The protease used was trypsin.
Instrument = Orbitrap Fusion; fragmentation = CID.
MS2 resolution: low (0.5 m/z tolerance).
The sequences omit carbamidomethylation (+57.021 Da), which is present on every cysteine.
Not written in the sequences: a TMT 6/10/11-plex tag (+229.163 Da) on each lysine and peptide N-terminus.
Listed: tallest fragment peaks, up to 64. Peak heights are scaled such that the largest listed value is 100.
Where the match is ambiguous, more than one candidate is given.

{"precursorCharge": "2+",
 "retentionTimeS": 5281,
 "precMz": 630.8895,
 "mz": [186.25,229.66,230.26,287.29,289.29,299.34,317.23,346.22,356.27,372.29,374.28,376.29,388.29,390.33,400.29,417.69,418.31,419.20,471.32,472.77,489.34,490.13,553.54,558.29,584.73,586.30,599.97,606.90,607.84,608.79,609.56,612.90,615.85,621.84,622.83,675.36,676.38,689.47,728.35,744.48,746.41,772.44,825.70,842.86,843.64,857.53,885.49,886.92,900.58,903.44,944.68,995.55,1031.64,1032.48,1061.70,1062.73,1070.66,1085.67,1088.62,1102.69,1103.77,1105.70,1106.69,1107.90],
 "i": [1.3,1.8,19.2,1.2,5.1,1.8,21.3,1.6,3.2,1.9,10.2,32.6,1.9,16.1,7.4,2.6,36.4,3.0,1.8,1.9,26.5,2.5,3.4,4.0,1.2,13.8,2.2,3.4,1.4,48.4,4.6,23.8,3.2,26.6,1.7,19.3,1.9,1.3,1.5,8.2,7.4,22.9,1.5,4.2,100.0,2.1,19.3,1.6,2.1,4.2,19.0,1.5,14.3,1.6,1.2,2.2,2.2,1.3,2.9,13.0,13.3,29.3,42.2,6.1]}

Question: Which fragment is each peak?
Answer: y1 at 376.29, y2 at 489.34, y3 at 675.36, y4 at 746.41, y5 at 843.64, y6 at 944.68, b1 at 317.23, b2 at 418.31, b4 at 586.30, b5 at 772.44, b6 at 885.49, b2-18 at 400.29, a1 at 289.29, a2 at 390.33, a4 at 558.29, a5 at 744.48, a6 at 857.53, precursor-18^2+ at 621.84, b2 isotope at 419.20, y3 isotope at 676.38

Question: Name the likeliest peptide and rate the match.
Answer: STPAWLK [firm]

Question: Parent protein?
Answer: 40S ribosomal protein S13 (PAPYR_401, A0ABQ8V238), residues 21 to 27.

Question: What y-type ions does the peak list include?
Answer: y1, y2, y3, y4, y5 and y6.